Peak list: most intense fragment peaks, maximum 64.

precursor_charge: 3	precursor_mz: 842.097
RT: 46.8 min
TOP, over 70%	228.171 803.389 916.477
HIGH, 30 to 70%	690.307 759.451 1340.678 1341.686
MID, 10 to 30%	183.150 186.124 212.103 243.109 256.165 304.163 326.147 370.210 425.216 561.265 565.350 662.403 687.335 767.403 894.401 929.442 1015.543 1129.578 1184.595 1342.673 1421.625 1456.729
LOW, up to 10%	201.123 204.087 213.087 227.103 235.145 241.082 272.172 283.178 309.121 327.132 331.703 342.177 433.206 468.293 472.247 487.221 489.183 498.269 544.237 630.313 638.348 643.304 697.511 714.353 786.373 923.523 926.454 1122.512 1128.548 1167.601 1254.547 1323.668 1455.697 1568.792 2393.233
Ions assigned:
  186.124 internal GK
  212.103 internal PN
  213.087 internal DP
  228.171 a2
  243.109 internal NQ
  256.165 b2
  304.163 y2
  326.147 internal PNN
  327.132 internal DPN
  342.177 internal VNQ
  370.210 b3
  425.216 internal PNNV
  433.206 y3
  498.269 b4
  544.237 y4-17
  561.265 y4
  690.307 y5
  786.373 y6-17
  803.389 y6
  916.477 y7
  926.454 y16-17^2+
  1015.543 y8
  1129.578 y9
  1184.595 b11
  1323.668 y11-17
  1340.678 y11
  1341.686 y11 13C
  1455.697 y12
  1568.792 y13
Suggested sequence: [+57.0215]-VVNQGTGKDLDPNNVIIEQEER (medium, 75%)

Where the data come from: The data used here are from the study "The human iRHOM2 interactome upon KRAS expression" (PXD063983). Organism of origin: Homo sapiens. Sample details: material: cells (anti-HA immunoprecipitate); genotype: HA-iRhom2 wild type; treatment: GFP control; medium: DMEM high glucose with 10% FBS; extract: anti-HA pull-down, on-bead tryptic digest. Peptides were produced with trypsin as the protease. Recorded with HCD fragmentation (instrument: Q Exactive).